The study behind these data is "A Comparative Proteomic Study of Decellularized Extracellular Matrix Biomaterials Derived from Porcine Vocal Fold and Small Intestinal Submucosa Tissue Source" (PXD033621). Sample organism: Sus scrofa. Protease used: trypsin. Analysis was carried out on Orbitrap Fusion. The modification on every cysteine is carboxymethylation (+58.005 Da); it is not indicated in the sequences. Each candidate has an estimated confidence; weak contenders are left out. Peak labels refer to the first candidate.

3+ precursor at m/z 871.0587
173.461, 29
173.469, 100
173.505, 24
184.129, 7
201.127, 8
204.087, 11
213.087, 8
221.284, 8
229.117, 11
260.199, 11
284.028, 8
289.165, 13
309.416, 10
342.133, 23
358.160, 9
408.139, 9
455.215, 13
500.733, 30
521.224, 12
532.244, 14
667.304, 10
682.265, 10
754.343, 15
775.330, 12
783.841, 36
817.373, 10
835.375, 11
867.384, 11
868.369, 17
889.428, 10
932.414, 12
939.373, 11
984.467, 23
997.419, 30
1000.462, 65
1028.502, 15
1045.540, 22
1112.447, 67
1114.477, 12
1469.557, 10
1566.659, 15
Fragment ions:
260.20,y2 +IK
667.30,y5 +M(diox)ED
754.34,y6 +S
868.37,y7 +N
997.42,y8 +E
1112.45,y9 +D
1566.66,y13
783.84,y13^2
932.41,y16^2 +SPL
229.12,b2 +LD
358.16,b3 +E
521.22,b4 +Y
835.38,b7 +LNS
1045.54,b9 +PL
775.33,y13-NH3^2
817.37,b7-H2O
1028.50,b9-NH3
201.13,a2
342.13,PDE internal
408.14,DEY internal
455.22,LPDE internal
Rank 1: LDEYLNSPLPDEIDENSM(diox)EDIK (85%)
Calculated monoisotopic mass: 2610.1531 Da
Precursor error: +0.5 ppm
Explained intensity: 47%
Bond coverage: 12 of 21
Source protein: Chloride intracellular channel protein (CLIC4, A0A4X1VQ52)
Species: Sus scrofa
Precursor neutral mass: 2610.154 Da
Order not fixed by the main ion series: L1-D2, L5-N6, P8-L9, P10-I13, M18-D20, I21-K22